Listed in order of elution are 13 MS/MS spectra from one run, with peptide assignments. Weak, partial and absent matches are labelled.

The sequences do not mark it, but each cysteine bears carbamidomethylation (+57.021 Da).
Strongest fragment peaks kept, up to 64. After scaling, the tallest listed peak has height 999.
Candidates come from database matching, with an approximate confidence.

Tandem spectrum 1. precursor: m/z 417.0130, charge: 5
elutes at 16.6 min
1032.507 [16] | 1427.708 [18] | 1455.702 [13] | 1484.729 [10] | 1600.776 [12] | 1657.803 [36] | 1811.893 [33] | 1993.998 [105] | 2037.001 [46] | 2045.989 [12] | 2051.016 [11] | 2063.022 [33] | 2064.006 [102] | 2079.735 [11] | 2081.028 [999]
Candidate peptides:
1. [Gln->pyro-Glu]-QRRTTSSSTRRSGGGGGRFS [low, 60%]
Identified fragments: 1427.708 -> b(13)-NH3; 1455.702 -> y(15); 1484.729 -> b(14)-NH3; 1657.803 -> y(17); 1811.893 -> b(18)-NH3; 2081.028 -> precursor

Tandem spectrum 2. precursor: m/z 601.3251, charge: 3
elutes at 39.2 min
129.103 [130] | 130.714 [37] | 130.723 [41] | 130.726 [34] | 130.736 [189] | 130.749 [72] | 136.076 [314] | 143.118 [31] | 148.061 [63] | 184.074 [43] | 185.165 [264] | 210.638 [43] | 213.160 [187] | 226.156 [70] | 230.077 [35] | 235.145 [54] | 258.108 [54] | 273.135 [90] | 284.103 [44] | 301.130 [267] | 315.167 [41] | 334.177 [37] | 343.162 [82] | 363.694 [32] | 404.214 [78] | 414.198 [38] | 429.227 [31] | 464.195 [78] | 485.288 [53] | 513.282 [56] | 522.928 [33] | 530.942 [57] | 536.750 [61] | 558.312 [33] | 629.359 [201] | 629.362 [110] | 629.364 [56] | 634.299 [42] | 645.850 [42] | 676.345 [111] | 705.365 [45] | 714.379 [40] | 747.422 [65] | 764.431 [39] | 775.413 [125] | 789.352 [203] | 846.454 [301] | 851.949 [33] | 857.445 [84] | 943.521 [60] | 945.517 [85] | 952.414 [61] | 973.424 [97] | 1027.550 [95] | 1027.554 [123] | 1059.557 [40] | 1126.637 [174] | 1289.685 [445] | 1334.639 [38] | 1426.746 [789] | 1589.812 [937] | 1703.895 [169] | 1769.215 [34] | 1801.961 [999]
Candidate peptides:
1. VLYHYVAVNNPKKQE [high, 99%]
Identified fragments: 136.076 -> immonium Y; 148.061 -> y(1); 185.165 -> a(2); 213.160 -> b(2); 226.156 -> internal PK; 258.108 -> y(2)-H2O; 273.135 -> internal YH-CO; 301.130 -> internal YH; 334.177 -> internal YVA; 363.694 -> y(6)-NH3++; 404.214 -> y(3); 429.227 -> y(7)++; 464.195 -> internal YHY; 485.288 -> a(4); 513.282 -> b(4); 629.362 -> y(5); 676.345 -> b(5); 705.365 -> y(12)-NH3++; 747.422 -> a(6); 775.413 -> b(6); 846.454 -> b(7); 851.949 -> y(14)++; 857.445 -> y(7); 945.517 -> b(8); 1027.554 -> y(9); 1059.557 -> b(9); 1289.685 -> y(11); 1426.746 -> y(12); 1589.812 -> y(13); 1801.961 -> precursor

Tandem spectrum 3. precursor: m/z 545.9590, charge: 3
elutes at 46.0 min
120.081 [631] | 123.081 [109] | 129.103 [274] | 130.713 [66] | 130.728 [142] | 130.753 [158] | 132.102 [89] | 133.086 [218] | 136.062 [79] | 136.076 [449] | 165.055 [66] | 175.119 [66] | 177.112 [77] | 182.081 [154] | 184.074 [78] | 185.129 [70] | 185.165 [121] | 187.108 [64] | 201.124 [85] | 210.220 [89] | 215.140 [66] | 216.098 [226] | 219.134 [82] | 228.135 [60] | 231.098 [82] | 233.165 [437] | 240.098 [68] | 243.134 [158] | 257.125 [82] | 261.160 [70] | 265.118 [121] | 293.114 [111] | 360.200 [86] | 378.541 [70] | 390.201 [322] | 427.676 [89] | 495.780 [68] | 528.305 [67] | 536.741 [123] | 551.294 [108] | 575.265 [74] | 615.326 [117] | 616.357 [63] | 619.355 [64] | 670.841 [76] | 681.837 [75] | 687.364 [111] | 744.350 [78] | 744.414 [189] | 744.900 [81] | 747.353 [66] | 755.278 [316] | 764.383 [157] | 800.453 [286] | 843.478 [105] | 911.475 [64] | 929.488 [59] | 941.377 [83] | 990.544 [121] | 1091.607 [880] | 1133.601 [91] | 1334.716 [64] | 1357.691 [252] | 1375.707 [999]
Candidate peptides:
1. FIEQQFVQQKGQR [high, 99%]
Identified fragments: 120.081 -> immonium F; 175.119 -> y(1); 233.165 -> a(2); 261.160 -> b(2); 360.200 -> y(3); 390.201 -> b(3); 495.780 -> y(8)++; 551.294 -> y(9)-NH3++; 615.326 -> y(10)-NH3++; 616.357 -> y(5); 744.414 -> y(6); 744.900 -> y(12)++; 843.478 -> y(7); 990.544 -> y(8); 1357.691 -> y(11)-H2O; 1375.707 -> y(11)

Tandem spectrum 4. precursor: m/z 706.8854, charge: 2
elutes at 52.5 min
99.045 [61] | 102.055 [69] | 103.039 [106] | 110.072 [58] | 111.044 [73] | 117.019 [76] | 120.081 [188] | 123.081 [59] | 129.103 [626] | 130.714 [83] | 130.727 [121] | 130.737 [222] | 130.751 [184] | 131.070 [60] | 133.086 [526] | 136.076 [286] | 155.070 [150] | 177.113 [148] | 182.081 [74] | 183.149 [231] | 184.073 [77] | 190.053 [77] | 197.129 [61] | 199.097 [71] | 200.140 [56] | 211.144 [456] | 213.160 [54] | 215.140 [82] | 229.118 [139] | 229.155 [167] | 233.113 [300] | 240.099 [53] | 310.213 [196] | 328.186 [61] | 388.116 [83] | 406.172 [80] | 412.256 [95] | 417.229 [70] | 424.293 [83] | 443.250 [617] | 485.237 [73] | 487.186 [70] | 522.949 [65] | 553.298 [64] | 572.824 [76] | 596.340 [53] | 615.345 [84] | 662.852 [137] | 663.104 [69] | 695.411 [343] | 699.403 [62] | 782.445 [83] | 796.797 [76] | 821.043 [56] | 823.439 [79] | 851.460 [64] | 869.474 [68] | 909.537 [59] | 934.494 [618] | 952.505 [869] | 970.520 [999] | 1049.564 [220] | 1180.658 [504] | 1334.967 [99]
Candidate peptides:
1. GDVKPVVSSTPLVD [fairly high, 90%]
Identified fragments: 233.113 -> y(2); 310.213 -> internal PLV; 328.186 -> y(3)-H2O; 424.293 -> internal VKPV; 443.250 -> y(4); 596.340 -> b(6); 695.411 -> b(7); 782.445 -> b(8); 851.460 -> b(9)-H2O; 869.474 -> b(9); 952.505 -> b(10)-H2O; 970.520 -> b(10); 1049.564 -> b(11)-H2O; 1180.658 -> b(12)

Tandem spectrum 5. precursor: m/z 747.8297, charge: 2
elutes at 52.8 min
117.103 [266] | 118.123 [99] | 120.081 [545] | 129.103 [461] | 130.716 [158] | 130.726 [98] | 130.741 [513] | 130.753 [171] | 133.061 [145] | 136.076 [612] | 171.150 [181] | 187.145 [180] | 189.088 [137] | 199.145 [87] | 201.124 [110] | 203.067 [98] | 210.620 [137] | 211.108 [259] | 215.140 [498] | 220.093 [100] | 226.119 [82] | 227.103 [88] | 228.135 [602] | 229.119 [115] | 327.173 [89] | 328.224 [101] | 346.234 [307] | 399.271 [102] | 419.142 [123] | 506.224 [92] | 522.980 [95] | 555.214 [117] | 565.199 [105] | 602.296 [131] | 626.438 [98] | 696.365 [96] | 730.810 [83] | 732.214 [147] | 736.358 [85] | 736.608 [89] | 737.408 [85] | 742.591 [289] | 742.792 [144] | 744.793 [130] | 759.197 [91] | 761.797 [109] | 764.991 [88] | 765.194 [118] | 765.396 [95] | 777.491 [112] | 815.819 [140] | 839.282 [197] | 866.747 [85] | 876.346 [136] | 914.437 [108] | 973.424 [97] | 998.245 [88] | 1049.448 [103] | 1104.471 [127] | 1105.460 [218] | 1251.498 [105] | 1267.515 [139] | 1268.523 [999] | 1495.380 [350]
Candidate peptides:
1. VQYDLGEHGFESN [high, 99%]
Identified fragments: 120.081 -> immonium F; 133.061 -> y(1); 136.076 -> immonium Y; 203.067 -> y(2)-NH3; 211.108 -> b(2)-NH3; 220.093 -> y(2); 228.135 -> b(2); 506.224 -> b(4); 876.346 -> y(8); 1104.471 -> y(10); 1267.515 -> y(11)

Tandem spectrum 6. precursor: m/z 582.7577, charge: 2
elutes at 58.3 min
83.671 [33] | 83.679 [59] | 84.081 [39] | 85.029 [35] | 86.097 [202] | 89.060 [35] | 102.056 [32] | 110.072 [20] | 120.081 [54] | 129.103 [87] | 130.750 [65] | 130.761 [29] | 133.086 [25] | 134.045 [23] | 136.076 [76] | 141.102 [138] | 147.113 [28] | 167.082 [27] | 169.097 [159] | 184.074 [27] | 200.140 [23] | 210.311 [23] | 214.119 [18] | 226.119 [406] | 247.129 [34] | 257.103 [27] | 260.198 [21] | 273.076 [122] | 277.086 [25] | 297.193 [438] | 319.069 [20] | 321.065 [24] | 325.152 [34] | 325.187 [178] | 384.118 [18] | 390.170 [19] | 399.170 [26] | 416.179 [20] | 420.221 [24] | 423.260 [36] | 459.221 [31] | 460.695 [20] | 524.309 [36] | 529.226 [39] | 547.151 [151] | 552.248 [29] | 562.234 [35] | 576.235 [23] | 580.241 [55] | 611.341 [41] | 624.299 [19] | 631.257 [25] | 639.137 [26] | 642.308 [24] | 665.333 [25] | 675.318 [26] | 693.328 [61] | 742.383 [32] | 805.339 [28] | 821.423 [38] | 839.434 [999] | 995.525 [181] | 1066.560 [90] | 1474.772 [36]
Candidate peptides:
1. [Acetyl]-ATQADLM[Oxidation]ELD [fairly high, 90%]
Identified fragments: 86.097 -> immonium L/I; 102.056 -> immonium E; 134.045 -> y(1); 247.129 -> y(2); 325.152 -> b(3)-H2O; 529.226 -> b(5); 624.299 -> b(6)-H2O; 642.308 -> b(6)

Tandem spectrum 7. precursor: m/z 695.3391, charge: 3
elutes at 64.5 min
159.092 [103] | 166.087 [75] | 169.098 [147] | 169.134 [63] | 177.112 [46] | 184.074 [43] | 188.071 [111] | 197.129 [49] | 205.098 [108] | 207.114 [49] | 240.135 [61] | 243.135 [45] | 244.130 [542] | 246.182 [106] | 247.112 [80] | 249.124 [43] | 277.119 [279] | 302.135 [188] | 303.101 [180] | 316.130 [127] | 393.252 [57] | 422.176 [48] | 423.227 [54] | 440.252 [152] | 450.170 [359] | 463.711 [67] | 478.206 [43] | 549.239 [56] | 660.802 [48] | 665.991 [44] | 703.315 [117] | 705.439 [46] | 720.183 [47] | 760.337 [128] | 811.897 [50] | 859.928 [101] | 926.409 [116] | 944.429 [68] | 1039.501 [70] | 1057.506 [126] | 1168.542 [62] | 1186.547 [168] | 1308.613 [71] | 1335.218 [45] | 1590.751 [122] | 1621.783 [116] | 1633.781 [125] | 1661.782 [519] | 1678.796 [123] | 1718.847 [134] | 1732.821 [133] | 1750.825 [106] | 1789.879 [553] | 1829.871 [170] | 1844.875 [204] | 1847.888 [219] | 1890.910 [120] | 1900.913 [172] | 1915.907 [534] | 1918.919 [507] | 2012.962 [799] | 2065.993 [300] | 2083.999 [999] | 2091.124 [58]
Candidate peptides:
1. APAGGKASWGADRSYWKEF [fairly high, 90%]
Identified fragments: 159.092 -> immonium W; 166.087 -> y(1); 169.098 -> b(2); 240.135 -> b(3); 277.119 -> y(2)-H2O; 423.227 -> y(3); 1633.781 -> a(16); 1661.782 -> b(16); 1789.879 -> b(17); 1844.875 -> y(16); 1900.913 -> b(18)-H2O; 1915.907 -> y(17); 1918.919 -> b(18); 2012.962 -> y(18); 2083.999 -> precursor

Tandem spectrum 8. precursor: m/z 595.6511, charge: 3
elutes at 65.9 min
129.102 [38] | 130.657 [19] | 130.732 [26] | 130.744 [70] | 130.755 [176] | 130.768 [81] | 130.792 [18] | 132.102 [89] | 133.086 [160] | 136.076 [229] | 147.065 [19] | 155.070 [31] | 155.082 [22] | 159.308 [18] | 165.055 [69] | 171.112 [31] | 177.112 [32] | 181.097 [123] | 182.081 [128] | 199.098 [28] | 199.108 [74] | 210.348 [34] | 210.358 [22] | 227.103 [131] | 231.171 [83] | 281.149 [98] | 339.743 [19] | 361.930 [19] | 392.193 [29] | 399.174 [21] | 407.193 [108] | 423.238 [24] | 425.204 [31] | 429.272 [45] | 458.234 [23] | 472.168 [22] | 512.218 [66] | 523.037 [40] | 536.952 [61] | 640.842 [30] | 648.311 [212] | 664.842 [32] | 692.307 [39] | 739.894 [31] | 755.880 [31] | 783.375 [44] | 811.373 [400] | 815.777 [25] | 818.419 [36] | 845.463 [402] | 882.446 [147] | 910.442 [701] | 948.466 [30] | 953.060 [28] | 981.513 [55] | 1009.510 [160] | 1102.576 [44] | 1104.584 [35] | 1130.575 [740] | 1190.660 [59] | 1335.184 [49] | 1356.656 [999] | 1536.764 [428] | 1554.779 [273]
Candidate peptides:
1. LGFKRGADPGMPEPTVL [fairly high, 90%]
Identified fragments: 132.102 -> y(1); 155.082 -> internal PG; 171.112 -> b(2); 181.097 -> internal PT-H2O; 199.108 -> internal PT; 227.103 -> internal PE; 231.171 -> y(2); 423.238 -> b(8)++; 425.204 -> internal PEPT; 429.272 -> y(4); 512.218 -> internal PGMPE; 818.419 -> b(16)-H2O++; 845.463 -> b(8); 981.513 -> b(10)-H2O; 1130.575 -> b(11); 1356.656 -> b(13); 1536.764 -> b(15)-H2O; 1554.779 -> b(15)

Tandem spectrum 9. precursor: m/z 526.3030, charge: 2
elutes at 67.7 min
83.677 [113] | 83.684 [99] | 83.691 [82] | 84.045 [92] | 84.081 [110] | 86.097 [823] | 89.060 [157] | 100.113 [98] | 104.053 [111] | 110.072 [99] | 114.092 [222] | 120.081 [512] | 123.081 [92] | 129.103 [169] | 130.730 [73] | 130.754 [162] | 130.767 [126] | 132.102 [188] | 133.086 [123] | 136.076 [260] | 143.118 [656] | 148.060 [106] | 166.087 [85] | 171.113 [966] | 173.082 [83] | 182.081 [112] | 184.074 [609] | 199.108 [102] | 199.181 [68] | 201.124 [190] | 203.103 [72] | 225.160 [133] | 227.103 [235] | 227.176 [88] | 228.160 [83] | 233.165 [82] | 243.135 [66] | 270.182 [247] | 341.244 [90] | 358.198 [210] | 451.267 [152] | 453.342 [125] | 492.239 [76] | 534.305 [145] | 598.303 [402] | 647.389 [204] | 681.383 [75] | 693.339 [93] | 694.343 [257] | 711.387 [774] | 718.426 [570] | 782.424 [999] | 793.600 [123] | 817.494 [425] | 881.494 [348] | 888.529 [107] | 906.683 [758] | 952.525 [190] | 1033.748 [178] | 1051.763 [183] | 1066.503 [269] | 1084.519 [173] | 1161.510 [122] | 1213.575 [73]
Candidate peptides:
1. VAVALM[Oxidation]YRL [high, 99%]
Identified fragments: 86.097 -> immonium L/I; 104.053 -> immonium M; 114.092 -> y(1)-H2O; 132.102 -> y(1); 136.076 -> immonium Y; 143.118 -> a(2); 171.113 -> b(2); 270.182 -> b(3); 451.267 -> y(3); 534.305 -> y(4)-CH4SO; 598.303 -> y(4); 647.389 -> y(5)-CH4SO; 711.387 -> y(5); 718.426 -> y(6)-CH4SO; 782.424 -> y(6); 817.494 -> y(7)-CH4SO; 881.494 -> y(7); 888.529 -> y(8)-CH4SO; 952.525 -> y(8)

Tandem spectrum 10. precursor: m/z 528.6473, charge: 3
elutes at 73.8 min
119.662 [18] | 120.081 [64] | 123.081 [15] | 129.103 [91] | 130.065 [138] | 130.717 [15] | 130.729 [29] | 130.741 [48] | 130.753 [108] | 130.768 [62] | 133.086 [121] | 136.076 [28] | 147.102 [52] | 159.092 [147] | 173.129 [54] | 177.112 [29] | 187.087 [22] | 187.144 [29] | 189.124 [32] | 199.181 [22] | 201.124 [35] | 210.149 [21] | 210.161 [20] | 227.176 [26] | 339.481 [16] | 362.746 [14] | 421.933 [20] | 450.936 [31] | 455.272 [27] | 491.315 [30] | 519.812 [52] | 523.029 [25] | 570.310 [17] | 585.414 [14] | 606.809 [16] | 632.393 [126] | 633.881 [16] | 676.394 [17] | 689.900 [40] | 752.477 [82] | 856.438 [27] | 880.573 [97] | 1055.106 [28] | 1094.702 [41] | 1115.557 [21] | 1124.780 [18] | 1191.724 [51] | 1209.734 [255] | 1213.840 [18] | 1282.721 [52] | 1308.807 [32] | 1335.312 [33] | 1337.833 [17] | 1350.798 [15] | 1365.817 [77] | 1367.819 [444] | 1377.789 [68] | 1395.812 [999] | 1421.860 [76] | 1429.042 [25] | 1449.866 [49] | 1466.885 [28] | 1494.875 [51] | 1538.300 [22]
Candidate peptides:
1. [Acetyl]-AGRKLALKTIDWVA [high, 99%]
Identified fragments: 159.092 -> immonium W; 189.124 -> y(2); 455.272 -> b(4); 491.315 -> b(9)++; 689.900 -> b(12)-NH3++; 752.477 -> b(7); 880.573 -> b(8); 1094.702 -> b(10); 1191.724 -> b(11)-H2O; 1209.734 -> b(11); 1367.819 -> a(12); 1377.789 -> b(12)-H2O; 1395.812 -> b(12); 1466.885 -> a(13); 1494.875 -> b(13)

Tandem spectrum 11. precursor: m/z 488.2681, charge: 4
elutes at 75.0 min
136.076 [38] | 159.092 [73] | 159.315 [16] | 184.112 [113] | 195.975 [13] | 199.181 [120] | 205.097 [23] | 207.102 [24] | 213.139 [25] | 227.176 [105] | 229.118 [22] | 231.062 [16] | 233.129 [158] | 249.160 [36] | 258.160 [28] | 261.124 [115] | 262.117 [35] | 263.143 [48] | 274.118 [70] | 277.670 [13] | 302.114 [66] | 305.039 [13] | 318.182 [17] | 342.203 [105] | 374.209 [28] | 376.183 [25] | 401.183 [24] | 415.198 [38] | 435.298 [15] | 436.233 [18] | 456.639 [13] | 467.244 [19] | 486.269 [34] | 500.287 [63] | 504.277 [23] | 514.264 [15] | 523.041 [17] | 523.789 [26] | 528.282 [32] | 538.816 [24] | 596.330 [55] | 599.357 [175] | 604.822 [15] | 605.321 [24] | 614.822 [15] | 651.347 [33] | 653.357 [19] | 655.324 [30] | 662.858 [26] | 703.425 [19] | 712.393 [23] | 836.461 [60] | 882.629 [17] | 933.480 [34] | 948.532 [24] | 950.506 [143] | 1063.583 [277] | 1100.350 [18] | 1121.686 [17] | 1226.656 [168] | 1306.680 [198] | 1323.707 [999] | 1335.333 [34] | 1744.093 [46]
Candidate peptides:
1. ILDWVPYINGKFKKDN [high, 99%]
Identified fragments: 136.076 -> immonium Y; 159.092 -> immonium W; 199.181 -> a(2); 227.176 -> b(2); 229.118 -> internal LD; 231.062 -> y(2)-NH3; 233.129 -> internal PY-CO; 261.124 -> internal PY; 274.118 -> internal DW-CO; 302.114 -> internal DW; 342.203 -> b(3); 374.209 -> internal PYI; 376.183 -> y(3); 401.183 -> internal DWV; 415.198 -> internal LDW; 467.244 -> y(8)-NH3++; 486.269 -> y(4)-H2O; 500.287 -> a(4); 504.277 -> y(4); 514.264 -> internal LDWV; 523.789 -> y(9)-NH3++; 528.282 -> b(4); 604.822 -> y(10)-H2O++; 605.321 -> y(10)-NH3++; 651.347 -> y(5); 653.357 -> y(11)-H2O++; 836.461 -> y(7); 933.480 -> y(8)-NH3; 950.506 -> y(8); 1063.583 -> y(9); 1226.656 -> y(10); 1306.680 -> y(11)-NH3; 1323.707 -> y(11)

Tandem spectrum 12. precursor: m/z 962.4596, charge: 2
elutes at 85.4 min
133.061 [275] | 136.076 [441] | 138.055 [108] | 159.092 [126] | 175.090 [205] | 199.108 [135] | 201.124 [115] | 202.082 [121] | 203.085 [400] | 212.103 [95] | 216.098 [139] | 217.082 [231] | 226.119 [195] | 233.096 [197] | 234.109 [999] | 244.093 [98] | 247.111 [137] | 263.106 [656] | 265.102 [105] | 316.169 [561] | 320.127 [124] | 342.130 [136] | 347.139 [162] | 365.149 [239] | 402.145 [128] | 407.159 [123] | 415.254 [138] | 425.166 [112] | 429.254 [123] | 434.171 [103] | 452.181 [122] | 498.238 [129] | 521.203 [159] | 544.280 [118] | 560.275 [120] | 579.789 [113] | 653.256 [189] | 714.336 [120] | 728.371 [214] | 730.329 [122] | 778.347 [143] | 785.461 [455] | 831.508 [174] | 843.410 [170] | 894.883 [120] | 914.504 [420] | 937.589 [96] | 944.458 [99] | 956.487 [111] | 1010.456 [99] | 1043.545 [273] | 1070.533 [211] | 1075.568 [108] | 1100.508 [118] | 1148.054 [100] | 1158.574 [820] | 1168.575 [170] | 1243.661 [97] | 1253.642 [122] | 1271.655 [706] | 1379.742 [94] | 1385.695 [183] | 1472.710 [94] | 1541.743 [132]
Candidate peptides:
1. AMIIDKLEEDINSSMTN [high, 99%]
Identified fragments: 133.061 -> y(1); 175.090 -> a(2); 202.082 -> internal NS; 203.085 -> b(2); 216.098 -> y(2)-H2O; 217.082 -> y(2)-NH3; 233.096 -> internal MT; 234.109 -> y(2); 316.169 -> b(3); 320.127 -> internal SMT; 347.139 -> y(3)-H2O; 365.149 -> y(3); 407.159 -> internal SSMT; 429.254 -> b(4); 434.171 -> y(4)-H2O; 452.181 -> y(4); 521.203 -> y(5)-H2O; 544.280 -> b(5); 579.789 -> b(10)++; 653.256 -> y(6); 785.461 -> b(7); 914.504 -> b(8); 1043.545 -> b(9); 1158.574 -> b(10); 1243.661 -> a(11); 1253.642 -> b(11)-H2O; 1271.655 -> b(11); 1385.695 -> b(12); 1541.743 -> b(14)-H2O

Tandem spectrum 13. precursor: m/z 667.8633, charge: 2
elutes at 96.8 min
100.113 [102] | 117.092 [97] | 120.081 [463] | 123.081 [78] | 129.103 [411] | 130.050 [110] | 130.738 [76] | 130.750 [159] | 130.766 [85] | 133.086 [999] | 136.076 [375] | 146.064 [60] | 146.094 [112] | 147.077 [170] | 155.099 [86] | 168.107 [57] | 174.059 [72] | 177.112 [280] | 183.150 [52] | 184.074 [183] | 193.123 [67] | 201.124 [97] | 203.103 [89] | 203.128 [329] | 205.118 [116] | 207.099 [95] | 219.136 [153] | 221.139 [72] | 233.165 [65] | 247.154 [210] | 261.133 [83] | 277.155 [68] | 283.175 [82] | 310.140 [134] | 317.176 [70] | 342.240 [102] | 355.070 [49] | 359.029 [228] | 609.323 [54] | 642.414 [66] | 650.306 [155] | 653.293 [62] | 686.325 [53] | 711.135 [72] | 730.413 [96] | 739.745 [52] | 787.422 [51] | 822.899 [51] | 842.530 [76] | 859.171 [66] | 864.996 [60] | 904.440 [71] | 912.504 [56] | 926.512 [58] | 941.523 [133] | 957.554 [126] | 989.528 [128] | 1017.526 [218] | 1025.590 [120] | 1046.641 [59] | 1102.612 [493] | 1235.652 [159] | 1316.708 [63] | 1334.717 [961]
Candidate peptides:
1. [Acetyl]-MDSLRKMLISV [fairly high, 90%]
Identified fragments: 146.064 -> a(1); 174.059 -> b(1); 205.118 -> y(2); 609.323 -> b(10)++; 904.440 -> b(7); 989.528 -> a(8); 1017.526 -> b(8); 1046.641 -> y(9); 1334.717 -> precursor

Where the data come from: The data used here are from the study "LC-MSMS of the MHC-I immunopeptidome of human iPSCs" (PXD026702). This one is from Homo sapiens. The study profiles MHC class I-presented peptides of human induced pluripotent stem cells to find pluripotency-associated peptides that could serve as shared tumor-specific antigens. Three iPSC lines were analysed either untreated or after interferon gamma treatment to raise MHC-I levels, each in two technical injections. Cell pellets lysed in detergent buffer, MHC-I complexes immunoprecipitated with W6/32 beads, acid-eluted, peptides desalted on C18 stage tips; nanoLC C18 (56 or 106 min gradient) on Q Exactive HF, positive mode, top-20 DDA. Which protease was used? None; the peptides were measured undigested. The measurements were made on Q Exactive HF.